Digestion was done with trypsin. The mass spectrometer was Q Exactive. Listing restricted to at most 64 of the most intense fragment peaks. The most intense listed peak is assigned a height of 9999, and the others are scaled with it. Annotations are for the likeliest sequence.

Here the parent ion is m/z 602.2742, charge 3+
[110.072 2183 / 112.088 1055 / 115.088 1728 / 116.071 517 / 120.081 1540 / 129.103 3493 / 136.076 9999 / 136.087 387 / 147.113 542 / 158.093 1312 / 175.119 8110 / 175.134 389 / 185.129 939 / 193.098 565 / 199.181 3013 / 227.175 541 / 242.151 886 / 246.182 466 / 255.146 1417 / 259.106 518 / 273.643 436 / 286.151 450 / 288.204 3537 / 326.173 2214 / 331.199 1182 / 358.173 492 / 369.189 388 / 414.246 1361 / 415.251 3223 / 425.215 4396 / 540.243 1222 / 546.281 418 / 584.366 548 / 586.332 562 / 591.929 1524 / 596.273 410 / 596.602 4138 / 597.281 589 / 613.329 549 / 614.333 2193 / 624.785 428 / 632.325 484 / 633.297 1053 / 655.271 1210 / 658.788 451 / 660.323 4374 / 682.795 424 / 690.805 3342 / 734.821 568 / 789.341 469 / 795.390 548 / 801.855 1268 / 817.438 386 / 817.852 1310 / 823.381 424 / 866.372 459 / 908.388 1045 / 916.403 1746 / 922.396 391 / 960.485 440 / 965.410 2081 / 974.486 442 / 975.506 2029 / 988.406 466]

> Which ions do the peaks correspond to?
m/z 112.09: immonium R-NH3
m/z 120.08: immonium F
m/z 136.08: immonium Y
m/z 158.09: y1-NH3
m/z 175.12: y1
m/z 273.64: b6++
m/z 425.22: y3
m/z 540.24: y4
m/z 546.28: b6
m/z 596.27: precursor-H2O+++
m/z 596.60: precursor-NH3+++
m/z 624.79: b14-NH3++
m/z 632.33: a8
m/z 633.30: b14++
m/z 655.27: y5
m/z 658.79: y13++
m/z 660.32: b8
m/z 690.81: b15++
m/z 789.34: y16++
m/z 795.39: a9
m/z 817.85: y17++
m/z 823.38: b9
m/z 908.39: y8-NH3
m/z 965.41: y9-NH3

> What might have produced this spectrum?
1. R(+14.02)GGGFGGGYGGGRDDSYR | 0.90

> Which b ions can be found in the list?
b6, b8, b9, b14 and b15.